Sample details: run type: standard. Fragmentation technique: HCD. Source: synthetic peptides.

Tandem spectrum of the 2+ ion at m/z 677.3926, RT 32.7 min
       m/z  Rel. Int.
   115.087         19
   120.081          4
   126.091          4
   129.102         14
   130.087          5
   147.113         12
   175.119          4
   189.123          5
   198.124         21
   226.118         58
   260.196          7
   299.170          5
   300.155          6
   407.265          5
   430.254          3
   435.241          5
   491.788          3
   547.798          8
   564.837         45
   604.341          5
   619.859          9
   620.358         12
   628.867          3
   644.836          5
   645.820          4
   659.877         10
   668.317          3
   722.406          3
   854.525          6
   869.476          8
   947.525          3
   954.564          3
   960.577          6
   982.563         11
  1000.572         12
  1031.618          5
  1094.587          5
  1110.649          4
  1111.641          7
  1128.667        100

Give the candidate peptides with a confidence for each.
1. PQPAHRFLFLK (near certain)

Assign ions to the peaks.
* 120.081 = immonium F
* 129.102 = y1-H2O
* 130.087 = y1-NH3
* 147.113 = y1
* 198.124 = a2
* 226.118 = b2
* 260.196 = y2
* 407.265 = y3
* 547.798 = b9 2+
* 564.837 = y9 2+
* 604.341 = b10 2+
* 620.358 = y10-NH3 2+
* 628.867 = y10 2+
* 722.406 = int PAHRFL
* 947.525 = b8
* 960.577 = y7
* 1031.618 = y8
* 1094.587 = b9
* 1111.641 = y9-NH3
* 1128.667 = y9

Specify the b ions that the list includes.
b2, b8, b9 and b10.

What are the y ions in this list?
y1, y2, y3, y7, y8, y9 and y10.

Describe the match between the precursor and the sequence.
Error -0.8 ppm vs. calculated m/z 677.3931.